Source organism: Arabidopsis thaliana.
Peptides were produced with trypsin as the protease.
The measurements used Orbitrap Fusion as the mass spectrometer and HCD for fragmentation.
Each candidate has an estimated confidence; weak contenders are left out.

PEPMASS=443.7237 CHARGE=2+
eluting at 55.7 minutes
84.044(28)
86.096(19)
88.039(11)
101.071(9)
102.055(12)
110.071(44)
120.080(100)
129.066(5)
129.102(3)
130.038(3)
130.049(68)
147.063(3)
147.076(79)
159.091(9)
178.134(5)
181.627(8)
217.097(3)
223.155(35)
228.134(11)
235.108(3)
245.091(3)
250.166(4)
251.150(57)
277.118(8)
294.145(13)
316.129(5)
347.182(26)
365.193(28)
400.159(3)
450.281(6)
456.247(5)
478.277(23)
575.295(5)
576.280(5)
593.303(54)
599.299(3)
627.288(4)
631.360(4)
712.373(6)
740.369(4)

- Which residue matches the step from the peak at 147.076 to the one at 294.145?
  Observed difference: 147.069. Matching residue: phenylalanine (F). Residue mass: 147.068.

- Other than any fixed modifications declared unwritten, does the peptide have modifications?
  No, there is none to report.

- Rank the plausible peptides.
  1. HLNLDFQ (98%)

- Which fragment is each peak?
  120.080 (F immonium) | 147.076 (y1) | 130.049 (y1-NH3) | 251.150 (b2) | 593.303 (b5) | 110.071 (H immonium) | 223.155 (a2) | 365.193 (b3) | 84.044 (Q-NH3 immonium) | 347.182 (b3-H2O) | 478.277 (b4) | 86.096 (L/I immonium) | 294.145 (y2) | 88.039 (D immonium) | 228.134 (internal LN) | 101.071 (Q immonium) | 277.118 (y2-NH3) | 450.281 (a4) | 712.373 (a6) | 575.295 (b5-H2O) | 456.247 (internal LNLD) | 576.280 (b5-NH3) | 129.066 (y1-H2O) | 740.369 (b6)

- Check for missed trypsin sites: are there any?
  None present.

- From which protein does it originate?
  Large ribosomal subunit protein uL6z/uL6y (RPL9B, P49209), residues 40 to 46 (shared; other genes: 7).